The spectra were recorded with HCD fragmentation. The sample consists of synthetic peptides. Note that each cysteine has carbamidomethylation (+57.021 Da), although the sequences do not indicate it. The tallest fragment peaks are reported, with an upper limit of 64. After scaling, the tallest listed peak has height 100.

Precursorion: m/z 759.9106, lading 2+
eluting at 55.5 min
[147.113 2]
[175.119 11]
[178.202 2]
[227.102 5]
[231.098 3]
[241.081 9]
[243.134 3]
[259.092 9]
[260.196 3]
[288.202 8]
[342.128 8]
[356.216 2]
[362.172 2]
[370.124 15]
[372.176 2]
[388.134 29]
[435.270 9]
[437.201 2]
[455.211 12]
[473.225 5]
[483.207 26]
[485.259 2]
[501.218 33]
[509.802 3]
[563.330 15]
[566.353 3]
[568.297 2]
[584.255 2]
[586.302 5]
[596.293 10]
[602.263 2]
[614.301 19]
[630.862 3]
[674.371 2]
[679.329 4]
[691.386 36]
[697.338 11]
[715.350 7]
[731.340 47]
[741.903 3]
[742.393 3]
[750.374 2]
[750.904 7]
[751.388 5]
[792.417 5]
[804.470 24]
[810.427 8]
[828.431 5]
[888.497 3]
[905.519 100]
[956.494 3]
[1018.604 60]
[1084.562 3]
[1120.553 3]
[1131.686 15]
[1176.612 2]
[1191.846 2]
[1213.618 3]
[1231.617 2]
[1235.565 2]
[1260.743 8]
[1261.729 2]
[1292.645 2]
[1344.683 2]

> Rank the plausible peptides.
{"EEEIITLQQFLR": 0.99}

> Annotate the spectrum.
y7 905.519
y8 1018.604
y5 691.386
b4 501.218
b3 388.134
b4-H2O 483.207
y6 804.470
b5 614.301
y4 563.330
b3-H2O 370.124
y9 1131.686
b6-H2O 697.338
y1 175.119
b5-H2O 596.293
y3 435.270
b2 259.092
b2-H2O 241.081
b7-H2O 810.427
y2 288.202
b6 715.350
precursor-H2O^2 750.904
a5 586.302
a4 473.225
b7 828.431
y7-NH3 888.497
a2 231.098
internal EI 243.134
y10^2 630.862
b8 956.494
y8^2 509.802
b10-H2O 1213.618
b10 1231.617
internal EII 356.216
internal EEII 485.259
internal EEI 372.176

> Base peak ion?
m/z 905.519 is assigned as y7, that is, the last 7 residues (TLQQFLR), charge 1+.